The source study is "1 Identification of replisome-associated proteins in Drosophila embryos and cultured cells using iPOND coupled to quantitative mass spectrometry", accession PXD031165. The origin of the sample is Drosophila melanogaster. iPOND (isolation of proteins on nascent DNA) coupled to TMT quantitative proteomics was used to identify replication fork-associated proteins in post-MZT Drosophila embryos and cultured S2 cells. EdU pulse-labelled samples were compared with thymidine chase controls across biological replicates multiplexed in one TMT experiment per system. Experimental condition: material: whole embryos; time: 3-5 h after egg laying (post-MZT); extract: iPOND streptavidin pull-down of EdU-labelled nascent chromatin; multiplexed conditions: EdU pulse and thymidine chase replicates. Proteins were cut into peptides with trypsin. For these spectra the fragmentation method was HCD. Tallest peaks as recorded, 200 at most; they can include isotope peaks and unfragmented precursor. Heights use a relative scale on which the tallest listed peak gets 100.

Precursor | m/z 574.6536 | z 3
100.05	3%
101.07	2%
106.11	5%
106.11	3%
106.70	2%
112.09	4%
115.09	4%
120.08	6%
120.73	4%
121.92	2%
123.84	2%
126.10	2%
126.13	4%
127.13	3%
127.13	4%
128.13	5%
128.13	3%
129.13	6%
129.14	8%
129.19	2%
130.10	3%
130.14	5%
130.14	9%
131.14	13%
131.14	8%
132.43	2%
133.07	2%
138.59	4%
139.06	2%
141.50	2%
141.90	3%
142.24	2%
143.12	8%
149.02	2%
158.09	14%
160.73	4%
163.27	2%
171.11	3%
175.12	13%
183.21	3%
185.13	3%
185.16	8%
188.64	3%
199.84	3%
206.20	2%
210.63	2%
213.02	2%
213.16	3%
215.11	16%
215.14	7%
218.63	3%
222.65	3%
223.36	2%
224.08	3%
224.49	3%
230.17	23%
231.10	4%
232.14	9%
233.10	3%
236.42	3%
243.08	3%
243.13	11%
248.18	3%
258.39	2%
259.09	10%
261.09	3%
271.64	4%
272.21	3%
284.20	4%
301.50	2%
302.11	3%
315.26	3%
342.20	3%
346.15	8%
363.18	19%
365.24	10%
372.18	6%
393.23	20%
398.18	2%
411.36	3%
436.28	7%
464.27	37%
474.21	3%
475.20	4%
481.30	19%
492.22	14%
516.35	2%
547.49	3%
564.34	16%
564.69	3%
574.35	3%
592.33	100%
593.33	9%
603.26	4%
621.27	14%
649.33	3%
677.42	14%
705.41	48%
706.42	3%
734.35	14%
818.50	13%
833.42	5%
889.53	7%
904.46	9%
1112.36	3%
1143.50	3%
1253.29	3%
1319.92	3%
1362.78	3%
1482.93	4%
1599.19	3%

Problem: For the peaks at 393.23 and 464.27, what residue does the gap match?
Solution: The gap amounts to 71.04; the matching residue is alanine (A) at residue mass 71.04.

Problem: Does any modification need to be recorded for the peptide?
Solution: Yes, as follows: a TMT 6/10/11-plex tag on the N-terminus.

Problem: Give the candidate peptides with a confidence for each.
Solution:
  (tmt)-YAQLLAVIEEMGR (near certain, 99%)

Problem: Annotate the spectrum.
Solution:
- immonium Q, 101.07
- immonium R-NH3, 112.09
- tag reporter, 126.13
- tag reporter, 127.13
- tag reporter, 127.13
- tag reporter, 128.13
- tag reporter, 128.13
- tag reporter, 129.13
- tag reporter, 129.14
- tag reporter, 130.14
- tag reporter, 130.14
- tag reporter, 131.14
- tag reporter, 131.14
- int. AV-CO, 143.12
- y1-NH3, 158.09
- int. AV, 171.11
- y1, 175.12
- int. LA, 185.13
- int. VI-CO, 185.16
- int. VI, 213.16
- y2-NH3, 215.11
- int. IE-CO, 215.14
- tag ion, 230.17
- int. EE-CO, 231.10
- y2, 232.14
- int. EM-CO, 233.10
- int. EM-H2O, 243.08
- int. IE, 243.13
- int. EE, 259.09
- int. EM, 261.09
- int. LAV, 284.20
- int. VIE, 342.20
- y3-NH3, 346.15
- y3, 363.18
- a1, 365.24
- int. IEE, 372.18
- b1, 393.23
- a2, 436.28
- b2, 464.27
- y4-H2O, 474.21
- y4-NH3, 475.20
- y4, 492.22
- a3, 564.34
- b3, 592.33
- b3 isotope, 593.33
- y5-H2O, 603.26
- y5, 621.27
- a4, 677.42
- b4, 705.41
- b4 isotope, 706.42
- y6, 734.35
- b5, 818.50
- y7, 833.42
- b6, 889.53
- y8, 904.46

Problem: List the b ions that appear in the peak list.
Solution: b1, b2, b3, b4, b5 and b6.

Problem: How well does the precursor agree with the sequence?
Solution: The theoretical m/z is 574.6534, which gives an error of +0.3 ppm.

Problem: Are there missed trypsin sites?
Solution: It has none.

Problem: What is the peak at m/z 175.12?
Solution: Assignment for m/z 175.12: y1, i.e. the last residue (R), charge 1+.